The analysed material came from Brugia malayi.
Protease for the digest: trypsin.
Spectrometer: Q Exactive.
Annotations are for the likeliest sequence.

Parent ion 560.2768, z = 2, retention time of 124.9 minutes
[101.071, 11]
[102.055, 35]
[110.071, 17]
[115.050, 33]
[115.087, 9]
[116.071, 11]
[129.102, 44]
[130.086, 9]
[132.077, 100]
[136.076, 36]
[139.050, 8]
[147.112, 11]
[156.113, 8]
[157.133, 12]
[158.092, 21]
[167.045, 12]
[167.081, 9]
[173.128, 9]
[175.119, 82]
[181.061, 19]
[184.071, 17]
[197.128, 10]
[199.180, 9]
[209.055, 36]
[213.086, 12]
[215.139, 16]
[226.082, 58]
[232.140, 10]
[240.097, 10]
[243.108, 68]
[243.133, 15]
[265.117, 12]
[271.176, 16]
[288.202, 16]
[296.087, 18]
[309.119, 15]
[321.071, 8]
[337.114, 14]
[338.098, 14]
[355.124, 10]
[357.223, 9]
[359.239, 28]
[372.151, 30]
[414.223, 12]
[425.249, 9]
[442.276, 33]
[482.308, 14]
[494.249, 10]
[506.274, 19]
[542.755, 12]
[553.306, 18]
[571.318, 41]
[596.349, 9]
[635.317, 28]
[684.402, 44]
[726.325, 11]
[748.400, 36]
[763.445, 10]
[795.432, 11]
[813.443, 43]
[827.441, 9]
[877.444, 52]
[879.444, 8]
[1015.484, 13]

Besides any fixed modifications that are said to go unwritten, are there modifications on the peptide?
Yes (oxidation on M6).

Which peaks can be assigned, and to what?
[(175.12, "y1+"), (288.20, "y2+"), (359.24, "y3+"), (506.27, "y4+"), (635.32, "y5+"), (748.40, "y6+"), (877.44, "y7+"), (243.11, "b2+"), (372.15, "b3+"), (158.09, "y1-NH3+"), (271.18, "y2-NH3+"), (442.28, "y4-CH4SO+"), (571.32, "y5-CH4SO+"), (684.40, "y6-CH4SO+"), (813.44, "y7-CH4SO+"), (494.25, "y8-H2O++"), (226.08, "b2-NH3+"), (355.12, "b3-NH3+"), (101.07, "Imm-Q"), (102.06, "Imm-E")]

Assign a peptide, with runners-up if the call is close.
1) NQELEM(ox)ALR: 99%

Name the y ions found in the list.
y1, y2, y3, y4, y5, y6 and y7.